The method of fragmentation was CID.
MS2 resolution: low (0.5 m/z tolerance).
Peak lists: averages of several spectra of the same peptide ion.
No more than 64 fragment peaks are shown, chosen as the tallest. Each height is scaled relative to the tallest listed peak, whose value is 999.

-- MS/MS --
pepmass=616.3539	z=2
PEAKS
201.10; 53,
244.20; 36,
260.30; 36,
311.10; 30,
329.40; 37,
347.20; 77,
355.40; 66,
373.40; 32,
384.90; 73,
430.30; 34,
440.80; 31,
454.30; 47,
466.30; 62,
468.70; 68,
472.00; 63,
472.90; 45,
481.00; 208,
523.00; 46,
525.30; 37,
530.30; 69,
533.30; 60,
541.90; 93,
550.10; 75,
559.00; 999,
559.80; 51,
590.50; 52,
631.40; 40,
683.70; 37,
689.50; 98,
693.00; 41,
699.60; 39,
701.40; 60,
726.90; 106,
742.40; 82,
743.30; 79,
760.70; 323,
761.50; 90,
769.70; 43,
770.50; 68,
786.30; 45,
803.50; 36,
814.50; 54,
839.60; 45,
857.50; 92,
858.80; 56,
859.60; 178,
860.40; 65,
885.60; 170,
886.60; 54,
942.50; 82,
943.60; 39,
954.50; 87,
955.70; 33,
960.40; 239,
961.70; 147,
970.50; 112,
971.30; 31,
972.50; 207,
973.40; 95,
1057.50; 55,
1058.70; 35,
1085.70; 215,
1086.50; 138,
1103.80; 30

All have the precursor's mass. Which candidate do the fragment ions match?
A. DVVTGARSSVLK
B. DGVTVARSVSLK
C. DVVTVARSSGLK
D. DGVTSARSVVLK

B. Matched b and y ions by option: 10 for A, 18 for B, 4 for C and 11 for D.

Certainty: near certain
Annotated peaks: {"a3+": 244.20, "y2+": 260.30, "y3+": 347.20, "b4+": 373.40, "b5-H2O+": 454.30, "y9++": 481.00, "b6-H2O+": 525.30, "y5+": 533.30, "y11++": 559.00, "y6+": 689.50, "b7+": 699.60, "y7-H2O+": 742.40, "y7+": 760.70, "a9+": 857.50, "y8+": 859.60, "y8+ iso1": 860.40, "b9+": 885.60, "b9+ iso1": 886.60, "y9-H2O+": 942.50, "b10-H2O+": 954.50, "y9+": 960.40, "b10+": 972.50, "b10+ iso1": 973.40, "b11+": 1085.70, "b11+ iso1": 1086.50}